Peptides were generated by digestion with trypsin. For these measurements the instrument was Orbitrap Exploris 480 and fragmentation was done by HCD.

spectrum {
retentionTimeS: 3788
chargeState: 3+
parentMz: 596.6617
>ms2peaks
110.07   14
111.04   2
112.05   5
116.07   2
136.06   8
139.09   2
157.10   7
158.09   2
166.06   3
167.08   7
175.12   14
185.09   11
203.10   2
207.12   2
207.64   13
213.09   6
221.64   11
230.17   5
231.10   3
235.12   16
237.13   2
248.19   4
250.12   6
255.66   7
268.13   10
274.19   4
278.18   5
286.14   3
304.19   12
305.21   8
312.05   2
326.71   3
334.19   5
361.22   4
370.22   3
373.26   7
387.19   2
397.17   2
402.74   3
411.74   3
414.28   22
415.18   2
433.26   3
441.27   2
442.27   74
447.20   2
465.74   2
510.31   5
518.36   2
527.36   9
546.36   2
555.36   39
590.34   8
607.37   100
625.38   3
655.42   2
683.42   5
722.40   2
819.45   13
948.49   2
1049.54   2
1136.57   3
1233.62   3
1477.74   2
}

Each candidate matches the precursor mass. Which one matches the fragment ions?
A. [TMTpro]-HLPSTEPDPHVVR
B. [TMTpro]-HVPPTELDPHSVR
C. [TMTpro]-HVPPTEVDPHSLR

A
Matches among the b and y ions: 19 for A, 5 for B and 3 for C.

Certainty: almost certain
Explained peaks:
  110.07 imm. H
  157.10 PS-28 internal
  158.09 y(1)-17
  167.08 PS-18 internal
  175.12 y(1)
  185.09 PS internal
  203.10 TE-28 internal
  207.12 PH-28 internal
  213.09 PD internal
  221.64 b(1)^2+
  231.10 TE internal
  235.12 PH internal
  237.13 HV internal
  255.66 y(4)^2+
  268.13 PST-18 internal
  274.19 y(2)
  278.18 b(2)^2+
  286.14 PST internal
  304.19 y(5)^2+
  305.21 cleaved tag
  326.71 b(3)^2+
  334.19 PHV internal
  361.22 b(4)-18^2+
  370.22 b(4)^2+
  373.26 y(3)
  411.74 b(5)-18^2+
  414.28 a(1)
  415.18 PSTE internal
  433.26 PHVV internal
  442.27 b(1)
  447.20 PDPH internal
  465.74 y(8)-18^2+
  510.31 y(4)
  527.36 a(2)
  555.36 b(2)
  590.34 y(5)-17
  607.37 y(5)
  722.40 y(6)
  819.45 y(7)
  948.49 y(8)
  1049.54 y(9)
  1136.57 y(10)
  1233.62 y(11)